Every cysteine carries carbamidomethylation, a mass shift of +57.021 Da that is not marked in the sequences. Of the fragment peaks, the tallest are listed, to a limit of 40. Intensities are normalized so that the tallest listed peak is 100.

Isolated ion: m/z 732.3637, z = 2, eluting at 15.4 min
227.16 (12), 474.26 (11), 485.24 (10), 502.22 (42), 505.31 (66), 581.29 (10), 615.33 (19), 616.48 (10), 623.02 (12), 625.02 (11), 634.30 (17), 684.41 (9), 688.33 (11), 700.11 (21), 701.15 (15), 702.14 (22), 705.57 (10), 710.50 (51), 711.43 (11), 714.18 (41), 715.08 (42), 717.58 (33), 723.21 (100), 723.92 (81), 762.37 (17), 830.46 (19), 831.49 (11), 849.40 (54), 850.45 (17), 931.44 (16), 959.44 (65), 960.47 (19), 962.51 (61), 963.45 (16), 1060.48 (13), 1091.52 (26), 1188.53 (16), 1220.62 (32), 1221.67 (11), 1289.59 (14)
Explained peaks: 505.31 -> y4; 634.30 -> y5; 762.37 -> y6; 849.40 -> y7; 962.51 -> y8; 1091.52 -> y9; 1220.62 -> y10; 502.22 -> b4; 615.33 -> b5; 830.46 -> b7; 959.44 -> b8; 1060.48 -> b9; 1188.53 -> b10; 1289.59 -> b11; 227.16 -> b2-NH3; 485.24 -> b4-NH3; 684.41 -> b6-H2O; 474.26 -> a4; 931.44 -> a8; 723.21 -> p-H2O++; 616.48 -> b5 isotope; 831.49 -> b7 isotope; 850.45 -> y7 isotope; 960.47 -> b8 isotope; 963.45 -> y8 isotope; 1221.67 -> y10 isotope
Top hit: SREELSQETQTR
ID confidence: 99%
Mods: none
Elemental formula: C57H98N20O25
Monoisotopic mass: 1462.7012 Da
Precursor mass error: +8.0 ppm
Matched intensity: 66%
Backbone bonds with an ion: 10 of 11
Measured neutral mass: 1462.713 Da

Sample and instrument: Conditions of this sample: run type: standard; material: synthetic tryptic peptide pool. MS2 spectra: CID, acquired on Orbitrap Fusion ETD. Fragment m/z values are accurate only to about 0.5. Source: synthetic peptides.